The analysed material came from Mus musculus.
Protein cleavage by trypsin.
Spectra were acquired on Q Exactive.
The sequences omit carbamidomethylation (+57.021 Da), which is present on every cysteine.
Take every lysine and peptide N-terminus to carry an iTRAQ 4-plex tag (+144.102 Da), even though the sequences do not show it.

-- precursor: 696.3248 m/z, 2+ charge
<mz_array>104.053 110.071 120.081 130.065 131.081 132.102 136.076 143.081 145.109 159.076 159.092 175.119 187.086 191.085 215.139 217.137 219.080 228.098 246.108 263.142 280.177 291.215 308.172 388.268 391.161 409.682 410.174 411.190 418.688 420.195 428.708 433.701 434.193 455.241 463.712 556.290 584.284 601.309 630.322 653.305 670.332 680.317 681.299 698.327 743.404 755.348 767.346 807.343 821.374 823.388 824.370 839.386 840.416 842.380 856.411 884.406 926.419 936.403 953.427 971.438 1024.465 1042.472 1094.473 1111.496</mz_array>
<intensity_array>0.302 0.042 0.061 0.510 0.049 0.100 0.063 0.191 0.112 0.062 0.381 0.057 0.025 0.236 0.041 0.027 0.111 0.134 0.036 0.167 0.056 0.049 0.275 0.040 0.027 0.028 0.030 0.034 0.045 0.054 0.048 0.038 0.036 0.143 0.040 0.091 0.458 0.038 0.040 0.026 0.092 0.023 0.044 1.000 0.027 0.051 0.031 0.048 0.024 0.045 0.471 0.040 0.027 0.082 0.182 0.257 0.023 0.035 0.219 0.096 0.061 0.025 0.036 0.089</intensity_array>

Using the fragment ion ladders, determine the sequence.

In neutral form, the 2+ precursor at m/z 696.3248 has a mass of 1390.635 Da.

b series, N-terminal end first, starting from the mass of a proton (1.007):
b1 308.172: +307.165 = Y with the terminal +144.10
b2 455.241: +147.069 = F
b3 584.284: +129.043 = E
b4 698.327: +114.043 = N
b5 884.406: +186.079 = W
b6 971.438: +87.032 = S
b7 1042.472: +71.034 = A
Gap between the last b ion and the whole peptide (MH+, less water): 331.16 = residues not identified by this step

Partial sequence: YFENWSA<gap 331.16>.

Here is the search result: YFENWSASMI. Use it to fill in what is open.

The gap of 331.16 is SMI, calculated 331.157.
Its calculated mass is 1390.635 Da, and the precursor gives 1390.635.

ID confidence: confident
Peak assignments:
* 132.10 = y1
* 263.14 = y2
* 308.17 = b1
* 455.24 = b2
* 584.28 = b3
* 698.33 = b4
* 884.41 = b5
* 971.44 = b6
* 1042.47 = b7
* 680.32 = b4-18
* 681.30 = b4-17
* 953.43 = b6-18
* 1024.47 = b7-18
* 1111.50 = b8-18
* 280.18 = a1
* 556.29 = a3
* 670.33 = a4
* 856.41 = a5
* 131.08 = internal-SA-28
* 159.08 = internal-SA
* 191.09 = internal-SM-28
* 219.08 = internal-SM
* 228.10 = internal-SAS-18
* 246.11 = internal-SAS
* 391.16 = internal-FEN
* 104.05 = Imm-M
* 120.08 = Imm-F
* 136.08 = Imm-Y
* 159.09 = Imm-W
* 145.11 = whole tag